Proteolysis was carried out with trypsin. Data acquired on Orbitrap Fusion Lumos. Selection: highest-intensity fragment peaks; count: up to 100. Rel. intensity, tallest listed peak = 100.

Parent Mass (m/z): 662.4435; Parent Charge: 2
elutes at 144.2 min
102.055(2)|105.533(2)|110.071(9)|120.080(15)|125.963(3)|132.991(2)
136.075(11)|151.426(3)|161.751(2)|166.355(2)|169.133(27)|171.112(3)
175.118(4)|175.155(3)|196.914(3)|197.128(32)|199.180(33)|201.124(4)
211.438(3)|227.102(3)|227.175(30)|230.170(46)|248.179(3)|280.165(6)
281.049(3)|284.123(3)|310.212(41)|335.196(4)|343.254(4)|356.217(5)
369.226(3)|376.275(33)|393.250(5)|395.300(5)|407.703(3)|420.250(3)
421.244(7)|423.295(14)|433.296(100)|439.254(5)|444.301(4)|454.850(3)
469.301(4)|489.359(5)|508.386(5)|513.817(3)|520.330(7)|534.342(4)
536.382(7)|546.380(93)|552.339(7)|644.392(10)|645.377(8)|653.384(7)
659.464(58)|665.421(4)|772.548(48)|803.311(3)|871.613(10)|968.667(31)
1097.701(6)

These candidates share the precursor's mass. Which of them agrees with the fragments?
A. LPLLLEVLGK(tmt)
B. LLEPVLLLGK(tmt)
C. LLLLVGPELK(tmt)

LLEPVLLLGK(tmt), candidate B. Matched b and y ions stand at 3 for A, 12 for B and 4 for C.

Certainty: secure
Fragment assignments: 376.275 is y1, 433.296 is y2, 546.380 is y3, 659.464 is y4, 772.548 is y5, 871.613 is y6, 968.667 is y7, 1097.701 is y8, 227.175 is b2, 356.217 is b3, 552.339 is b5, 665.421 is b6, 199.180 is a2, 169.133 is int(PV-CO), 171.112 is int(LG), 197.128 is int(PV), 227.102 is int(EP), 310.212 is int(PVL), 423.295 is int(PVLL), 439.254 is int(LEPV), 536.382 is int(PVLLL), 102.055 is E immonium, 230.170 is whole tag